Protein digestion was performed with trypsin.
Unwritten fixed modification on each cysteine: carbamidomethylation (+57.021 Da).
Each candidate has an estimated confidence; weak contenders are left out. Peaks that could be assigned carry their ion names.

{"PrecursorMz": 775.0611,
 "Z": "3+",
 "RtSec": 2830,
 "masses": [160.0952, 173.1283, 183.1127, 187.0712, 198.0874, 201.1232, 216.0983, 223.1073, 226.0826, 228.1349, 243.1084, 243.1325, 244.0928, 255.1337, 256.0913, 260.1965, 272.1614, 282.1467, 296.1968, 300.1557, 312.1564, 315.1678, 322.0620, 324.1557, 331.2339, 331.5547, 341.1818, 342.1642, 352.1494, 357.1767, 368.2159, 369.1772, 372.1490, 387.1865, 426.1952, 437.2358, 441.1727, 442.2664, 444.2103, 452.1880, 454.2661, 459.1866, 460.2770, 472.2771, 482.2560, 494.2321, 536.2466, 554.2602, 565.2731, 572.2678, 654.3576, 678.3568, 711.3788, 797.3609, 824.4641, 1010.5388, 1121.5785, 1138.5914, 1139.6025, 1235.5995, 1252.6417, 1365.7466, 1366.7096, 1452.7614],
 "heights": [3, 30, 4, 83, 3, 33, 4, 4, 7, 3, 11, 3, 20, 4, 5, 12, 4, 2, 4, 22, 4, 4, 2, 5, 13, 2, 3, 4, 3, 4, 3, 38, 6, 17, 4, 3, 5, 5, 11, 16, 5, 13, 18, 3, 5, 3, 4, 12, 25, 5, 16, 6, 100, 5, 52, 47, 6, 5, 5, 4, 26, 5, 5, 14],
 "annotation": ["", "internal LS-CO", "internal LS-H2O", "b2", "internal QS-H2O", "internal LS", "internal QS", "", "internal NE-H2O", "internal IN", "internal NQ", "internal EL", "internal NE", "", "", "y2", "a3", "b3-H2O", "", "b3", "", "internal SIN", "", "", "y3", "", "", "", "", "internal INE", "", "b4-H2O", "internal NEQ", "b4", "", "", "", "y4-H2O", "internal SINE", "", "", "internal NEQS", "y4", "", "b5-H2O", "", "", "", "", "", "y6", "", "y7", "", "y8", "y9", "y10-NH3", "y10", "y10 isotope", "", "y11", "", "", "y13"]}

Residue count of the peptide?
21 residues long.

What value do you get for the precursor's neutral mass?
2322.161 Da, the result of (m/z minus 1.00728) times 3.

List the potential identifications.
GELSINEQSLNQWLGGHEAIK, almost certain

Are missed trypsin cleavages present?
The peptide contains none.